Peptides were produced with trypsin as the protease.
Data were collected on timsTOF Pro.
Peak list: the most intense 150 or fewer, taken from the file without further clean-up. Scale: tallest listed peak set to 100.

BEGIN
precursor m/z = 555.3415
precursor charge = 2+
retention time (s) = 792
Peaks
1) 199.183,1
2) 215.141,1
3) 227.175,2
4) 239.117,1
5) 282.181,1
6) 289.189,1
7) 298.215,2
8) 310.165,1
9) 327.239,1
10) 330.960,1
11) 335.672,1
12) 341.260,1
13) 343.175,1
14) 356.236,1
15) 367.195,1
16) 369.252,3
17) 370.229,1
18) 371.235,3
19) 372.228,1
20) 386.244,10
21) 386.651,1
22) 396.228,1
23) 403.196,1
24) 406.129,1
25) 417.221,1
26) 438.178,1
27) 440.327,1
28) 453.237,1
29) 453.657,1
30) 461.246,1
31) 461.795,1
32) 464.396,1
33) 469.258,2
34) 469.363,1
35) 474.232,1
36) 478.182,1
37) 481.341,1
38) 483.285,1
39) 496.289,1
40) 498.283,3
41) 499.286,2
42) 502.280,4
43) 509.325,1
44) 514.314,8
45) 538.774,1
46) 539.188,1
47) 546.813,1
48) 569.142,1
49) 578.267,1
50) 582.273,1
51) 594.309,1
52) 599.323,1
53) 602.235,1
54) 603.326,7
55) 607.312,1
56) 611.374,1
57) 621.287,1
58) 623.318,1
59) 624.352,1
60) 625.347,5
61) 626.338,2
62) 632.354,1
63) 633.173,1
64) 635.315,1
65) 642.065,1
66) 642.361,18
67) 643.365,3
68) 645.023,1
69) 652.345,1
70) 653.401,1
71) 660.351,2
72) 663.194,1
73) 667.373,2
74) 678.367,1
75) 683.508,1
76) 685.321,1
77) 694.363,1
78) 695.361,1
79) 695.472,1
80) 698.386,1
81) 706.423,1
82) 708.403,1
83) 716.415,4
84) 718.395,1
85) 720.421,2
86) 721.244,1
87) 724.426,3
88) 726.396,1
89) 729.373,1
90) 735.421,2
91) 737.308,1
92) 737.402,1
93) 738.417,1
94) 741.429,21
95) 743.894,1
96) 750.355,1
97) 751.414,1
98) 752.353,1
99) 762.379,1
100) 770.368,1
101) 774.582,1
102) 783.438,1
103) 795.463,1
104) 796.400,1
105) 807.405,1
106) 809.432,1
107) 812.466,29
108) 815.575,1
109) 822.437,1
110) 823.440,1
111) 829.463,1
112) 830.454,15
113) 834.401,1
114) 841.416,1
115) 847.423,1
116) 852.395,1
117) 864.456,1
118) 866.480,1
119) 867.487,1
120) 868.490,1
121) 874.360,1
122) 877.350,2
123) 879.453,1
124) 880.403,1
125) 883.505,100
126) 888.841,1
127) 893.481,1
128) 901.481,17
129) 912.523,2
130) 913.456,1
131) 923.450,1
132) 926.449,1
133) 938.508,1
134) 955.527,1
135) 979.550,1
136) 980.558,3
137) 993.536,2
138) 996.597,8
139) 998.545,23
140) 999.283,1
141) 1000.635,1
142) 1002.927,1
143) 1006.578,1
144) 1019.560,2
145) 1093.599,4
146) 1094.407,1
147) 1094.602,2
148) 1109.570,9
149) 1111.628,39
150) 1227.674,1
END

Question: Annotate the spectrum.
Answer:
- 289.189: y3 +AAK
- 386.244: y4 +P
- 642.361: y6 +QQ
- 741.429: y7 +V
- 812.466: y8 +A
- 883.505: y9 +A
- 996.597: y10 +I
- 227.175: b2 +II
- 298.215: b3 +A
- 369.252: b4 +A
- 866.480: y9-17
- 706.423: b7-18
- 199.183: a2
- 643.365: y6+i

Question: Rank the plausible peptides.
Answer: IIAAVQQPAAK
Match confidence: 0.99
Runners-up: n/a
Probable second peptide in the scan: LPANLTQAQR, charge 2, m/z 556.32; its peaks: b3 282.181, b4 396.228, y4 502.280, y5 603.326, b7 738.417, y7 830.454, y9 998.545